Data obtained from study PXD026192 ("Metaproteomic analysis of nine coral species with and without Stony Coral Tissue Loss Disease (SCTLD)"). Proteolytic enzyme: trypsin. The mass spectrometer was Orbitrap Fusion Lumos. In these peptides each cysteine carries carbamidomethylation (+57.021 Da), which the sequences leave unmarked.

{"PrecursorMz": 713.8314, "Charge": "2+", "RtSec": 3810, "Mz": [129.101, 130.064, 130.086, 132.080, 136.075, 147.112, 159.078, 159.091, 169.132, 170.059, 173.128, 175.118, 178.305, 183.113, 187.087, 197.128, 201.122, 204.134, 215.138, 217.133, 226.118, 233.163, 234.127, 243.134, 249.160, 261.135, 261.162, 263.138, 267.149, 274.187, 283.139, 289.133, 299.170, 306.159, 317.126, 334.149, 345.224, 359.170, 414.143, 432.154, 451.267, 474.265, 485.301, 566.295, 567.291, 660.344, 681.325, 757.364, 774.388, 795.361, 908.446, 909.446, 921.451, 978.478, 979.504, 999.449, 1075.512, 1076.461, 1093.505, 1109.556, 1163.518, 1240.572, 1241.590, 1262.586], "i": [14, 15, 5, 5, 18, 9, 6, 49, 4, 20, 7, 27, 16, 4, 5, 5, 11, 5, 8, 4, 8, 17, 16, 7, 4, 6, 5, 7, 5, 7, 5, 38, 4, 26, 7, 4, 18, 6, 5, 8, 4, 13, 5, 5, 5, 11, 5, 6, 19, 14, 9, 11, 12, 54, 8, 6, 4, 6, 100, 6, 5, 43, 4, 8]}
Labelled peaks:
- 175.118: y1 +R
- 345.224: y3 +GL
- 474.265: y4 +E
- 660.344: y5 +W
- 774.388: y6 +N
- 921.451: y7 +F
- 978.478: y8 +G
- 1093.505: y9 +D
- 1240.572: y10 +F
- 757.364: y6-NH3
- 306.159: a2
- 159.091: immonium W
Matches:
* WFDGFNWEGLR (99%)
Chemical formula: C69H87N17O17 | Mass error: +1.2 ppm | Bonds covered: 9 of 10 | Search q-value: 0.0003 | Neutral mass: 1425.648 Da